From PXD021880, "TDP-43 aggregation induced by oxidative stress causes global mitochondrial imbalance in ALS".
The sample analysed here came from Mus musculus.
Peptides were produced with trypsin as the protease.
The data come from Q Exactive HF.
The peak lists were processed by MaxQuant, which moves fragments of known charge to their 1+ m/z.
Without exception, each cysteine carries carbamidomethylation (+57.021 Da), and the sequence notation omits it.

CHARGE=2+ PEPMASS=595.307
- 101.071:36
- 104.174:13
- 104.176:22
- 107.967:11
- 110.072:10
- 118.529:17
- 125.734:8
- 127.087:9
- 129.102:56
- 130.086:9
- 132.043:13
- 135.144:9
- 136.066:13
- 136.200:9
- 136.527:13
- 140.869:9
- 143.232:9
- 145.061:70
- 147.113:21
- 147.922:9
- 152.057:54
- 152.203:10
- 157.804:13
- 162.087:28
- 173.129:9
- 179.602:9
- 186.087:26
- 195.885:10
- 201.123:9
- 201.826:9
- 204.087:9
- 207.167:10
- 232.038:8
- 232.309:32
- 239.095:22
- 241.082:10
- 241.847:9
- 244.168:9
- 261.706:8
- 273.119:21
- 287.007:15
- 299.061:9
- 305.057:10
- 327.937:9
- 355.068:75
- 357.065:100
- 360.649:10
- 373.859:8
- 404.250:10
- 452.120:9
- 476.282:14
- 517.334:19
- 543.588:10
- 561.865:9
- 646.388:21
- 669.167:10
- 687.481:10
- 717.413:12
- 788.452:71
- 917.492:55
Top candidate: SGQEAAELKEK (very high)
Elemental formula: C49H84N14O20; Monoisotopic mass: 1188.5986 Da; Intensity explained: 33%; Cleavages seen: 7 of 10; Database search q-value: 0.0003; Source protein: Pericentrin (Pcnt, P48725); Location: 194-204; Taxon: Mus musculus; Residues whose order the peaks leave open: S1-G2, A6-E7, K9-E10
Interpreted peaks:
- 101.071:36 <Imm-Q>
- 104.174:13 <none>
- 104.176:22 <none>
- 107.967:11 <none>
- 110.072:10 <none>
- 118.529:17 <none>
- 125.734:8 <none>
- 127.087:9 <none>
- 129.102:56 <y1-H2O>
- 130.086:9 <y1-NH3>
- 132.043:13 <none>
- 135.144:9 <none>
- 136.066:13 <none>
- 136.200:9 <none>
- 136.527:13 <none>
- 140.869:9 <none>
- 143.232:9 <none>
- 145.061:70 <b2>
- 147.113:21 <y1>
- 147.922:9 <none>
- 152.057:54 <none>
- 152.203:10 <none>
- 157.804:13 <none>
- 162.087:28 <none>
- 173.129:9 <none>
- 179.602:9 <none>
- 186.087:26 <none>
- 195.885:10 <none>
- 201.123:9 <none>
- 201.826:9 <none>
- 204.087:9 <none>
- 207.167:10 <none>
- 232.038:8 <none>
- 232.309:32 <none>
- 239.095:22 <none>
- 241.082:10 <none>
- 241.847:9 <none>
- 244.168:9 <none>
- 261.706:8 <none>
- 273.119:21 <b3>
- 287.007:15 <none>
- 299.061:9 <none>
- 305.057:10 <none>
- 327.937:9 <none>
- 355.068:75 <none>
- 357.065:100 <none>
- 360.649:10 <none>
- 373.859:8 <none>
- 404.250:10 <y3>
- 452.120:9 <none>
- 476.282:14 <none>
- 517.334:19 <y4>
- 543.588:10 <none>
- 561.865:9 <none>
- 646.388:21 <none>
- 669.167:10 <none>
- 687.481:10 <none>
- 717.413:12 <y6>
- 788.452:71 <y7>
- 917.492:55 <y8>